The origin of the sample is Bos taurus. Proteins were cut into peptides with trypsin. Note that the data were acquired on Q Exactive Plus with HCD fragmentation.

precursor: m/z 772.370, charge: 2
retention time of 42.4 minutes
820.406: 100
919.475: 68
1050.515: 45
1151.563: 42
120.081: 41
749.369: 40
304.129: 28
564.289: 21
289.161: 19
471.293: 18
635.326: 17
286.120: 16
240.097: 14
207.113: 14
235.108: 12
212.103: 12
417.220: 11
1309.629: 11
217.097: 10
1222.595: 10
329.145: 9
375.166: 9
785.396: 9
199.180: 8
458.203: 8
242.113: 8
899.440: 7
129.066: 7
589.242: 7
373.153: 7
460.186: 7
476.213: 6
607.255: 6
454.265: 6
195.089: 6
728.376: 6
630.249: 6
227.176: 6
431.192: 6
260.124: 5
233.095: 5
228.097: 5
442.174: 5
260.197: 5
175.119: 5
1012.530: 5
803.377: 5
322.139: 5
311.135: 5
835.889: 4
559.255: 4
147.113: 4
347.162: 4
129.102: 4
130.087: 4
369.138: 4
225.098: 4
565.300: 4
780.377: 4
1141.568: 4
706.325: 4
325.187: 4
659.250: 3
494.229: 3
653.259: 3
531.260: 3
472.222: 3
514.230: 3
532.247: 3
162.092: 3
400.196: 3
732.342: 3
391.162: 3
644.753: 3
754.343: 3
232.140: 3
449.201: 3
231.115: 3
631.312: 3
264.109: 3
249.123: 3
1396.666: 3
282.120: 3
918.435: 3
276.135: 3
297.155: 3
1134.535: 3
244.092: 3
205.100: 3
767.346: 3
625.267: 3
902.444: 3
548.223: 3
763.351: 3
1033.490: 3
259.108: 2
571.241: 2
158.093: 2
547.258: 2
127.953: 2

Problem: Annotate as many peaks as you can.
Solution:
* 175.119 = y1 +R
* 232.140 = y2 +G
* 289.161 = y3 +G
* 417.220 = y4 +Q
* 564.289 = y5 +F
* 635.326 = y6 +A
* 749.369 = y7 +N
* 820.406 = y8 +A
* 919.475 = y9 +V
* 1050.515 = y10 +M
* 1151.563 = y11 +T
* 1222.595 = y12 +A
* 1309.629 = y13 +S
* 1396.666 = y14 +S
* 235.108 = b2 +FS
* 322.139 = b3 +S
* 494.229 = b5 +AT
* 625.267 = b6 +M
* 158.093 = y1-NH3
* 400.196 = y4-NH3
* 547.258 = y5-NH3
* 732.342 = y7-NH3
* 803.377 = y8-NH3
* 902.444 = y9-NH3
* 1033.490 = y10-NH3
* 1134.535 = y11-NH3
* 217.097 = b2-H2O
* 304.129 = b3-H2O
* 375.166 = b4-H2O
* 476.213 = b5-H2O
* 607.255 = b6-H2O
* 706.325 = b7-H2O
* 207.113 = a2
* 205.100 = internal TM-CO
* 231.115 = internal MV
* 233.095 = internal TM
* 242.113 = internal SAT-H2O
* 260.124 = internal SAT
* 276.135 = internal FQ
* 391.162 = internal SATM
* 120.081 = F immonium

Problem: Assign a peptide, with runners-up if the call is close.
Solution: FSSATMVANAFQGGR
Reliability: firm, 99%

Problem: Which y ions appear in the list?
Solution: y1, y2, y3, y4, y5, y6, y7, y8, y9, y10, y11, y12, y13 and y14.

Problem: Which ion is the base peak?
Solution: m/z: 820.406 | Ion: y8 | Description: the last 8 residues (ANAFQGGR), charge 1+

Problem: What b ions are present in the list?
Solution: b2, b3, b5 and b6.

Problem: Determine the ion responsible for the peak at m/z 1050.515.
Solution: m/z 1050.515 is labelled y10, which refers to the last 10 residues (MVANAFQGGR), charge 1+.